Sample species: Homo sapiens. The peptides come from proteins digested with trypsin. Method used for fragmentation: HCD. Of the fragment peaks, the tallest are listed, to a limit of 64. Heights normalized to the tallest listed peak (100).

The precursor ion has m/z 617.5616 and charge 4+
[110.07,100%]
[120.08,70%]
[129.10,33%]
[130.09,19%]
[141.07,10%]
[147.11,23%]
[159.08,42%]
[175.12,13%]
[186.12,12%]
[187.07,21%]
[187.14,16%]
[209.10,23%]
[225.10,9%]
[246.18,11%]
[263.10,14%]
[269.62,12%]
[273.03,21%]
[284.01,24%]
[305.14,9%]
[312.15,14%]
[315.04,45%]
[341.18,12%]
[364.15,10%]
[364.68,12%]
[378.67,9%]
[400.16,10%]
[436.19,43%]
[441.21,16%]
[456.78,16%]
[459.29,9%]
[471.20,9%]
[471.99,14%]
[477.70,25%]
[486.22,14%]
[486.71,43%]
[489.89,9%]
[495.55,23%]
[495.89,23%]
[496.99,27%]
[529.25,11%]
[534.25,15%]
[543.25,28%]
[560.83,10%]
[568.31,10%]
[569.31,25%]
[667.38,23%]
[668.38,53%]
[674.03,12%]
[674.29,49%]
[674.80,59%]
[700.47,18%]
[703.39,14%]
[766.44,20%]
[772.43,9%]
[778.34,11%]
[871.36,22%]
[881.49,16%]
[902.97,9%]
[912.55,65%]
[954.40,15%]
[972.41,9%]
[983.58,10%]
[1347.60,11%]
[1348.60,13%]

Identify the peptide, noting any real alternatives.
1. HERDAFDTLFDHAPDKLNVVK, probability 99%

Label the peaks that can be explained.
110.07 is imm. H | 120.08 is imm. F | 129.10 is y1-H2O | 130.09 is y1-NH3 | 147.11 is y1 | 159.08 is int. DA-CO | 187.07 is int. DA | 209.10 is int. HA | 246.18 is y2 | 263.10 is int. FD | 269.62 is b4(2+) | 305.14 is b5(2+) | 341.18 is int. PDK | 364.15 is int. FDT | 378.67 is b6(2+) | 400.16 is int. FDH | 436.19 is b7(2+) | 456.78 is y8(2+) | 459.29 is y4 | 471.20 is int. FDHA | 477.70 is b8-H2O(2+) | 486.71 is b8(2+) | 495.55 is b12(3+) | 495.89 is b12(3+)+i | 534.25 is b9-H2O(2+) | 543.25 is b9(2+) | 560.83 is y10(2+) | 568.31 is int. PDKLN | 667.38 is int. PDKLNV | 674.29 is b11(2+) | 674.80 is b11(2+)+i | 700.47 is y6 | 778.34 is b13(2+) | 871.36 is b7 | 912.55 is y8 | 954.40 is b8-H2O | 972.41 is b8 | 983.58 is y9 | 1347.60 is b11 | 1348.60 is b11+i

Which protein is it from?
Alpha-parvin (PARVA, Q9NVD7), residues 245 to 265.

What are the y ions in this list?
y1, y2, y4, y6, y8, y9 and y10.